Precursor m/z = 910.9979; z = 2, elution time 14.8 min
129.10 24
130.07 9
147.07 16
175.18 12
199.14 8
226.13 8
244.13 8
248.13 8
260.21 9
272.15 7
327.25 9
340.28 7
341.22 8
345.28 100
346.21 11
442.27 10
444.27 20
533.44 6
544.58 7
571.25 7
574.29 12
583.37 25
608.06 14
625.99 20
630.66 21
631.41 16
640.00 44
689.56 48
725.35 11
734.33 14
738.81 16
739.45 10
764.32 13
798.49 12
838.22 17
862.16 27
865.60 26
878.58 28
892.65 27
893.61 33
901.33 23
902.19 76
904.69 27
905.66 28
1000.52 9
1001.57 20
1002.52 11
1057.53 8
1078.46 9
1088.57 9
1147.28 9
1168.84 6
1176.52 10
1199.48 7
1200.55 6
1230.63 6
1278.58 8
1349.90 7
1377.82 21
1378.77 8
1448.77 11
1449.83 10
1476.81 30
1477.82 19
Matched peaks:
129.10	y1-H2O
147.07	y1
248.13	y2
327.25	b4
345.28	y3
444.27	y4
583.37	b11++
640.00	b12++
689.56	b13++
902.19	precursor-H2O++
1001.57	y9
1002.52	y9 isotope
1078.46	b10
1278.58	b12
1377.82	b13
1378.77	b13 isotope
1448.77	a14
1476.81	b14
Peptide matches: {"AAALAHREEESLVVPTK": "very strong"}
Modifications: none; Calculated mass: 1819.9792 Da; Precursor error: +1.1 ppm; Intensity explained: 44%; Bond coverage: 9 of 16; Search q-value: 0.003; Measured neutral mass: 1819.981 Da; Order not fixed by the main ion series: A1-L4, A5-E8

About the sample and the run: Material from Mus musculus was analysed. Sample conditions: strain: TX1072 female embryonic stem cell line or derived clone; material: embryonic stem cell nuclear extract; extract: anti-FLAG immunoprecipitation, on-bead digest. The protease used was trypsin. Fragmentation by HCD; spectra measured on Orbitrap Fusion. Expect fragment mass errors of up to 0.5 m/z.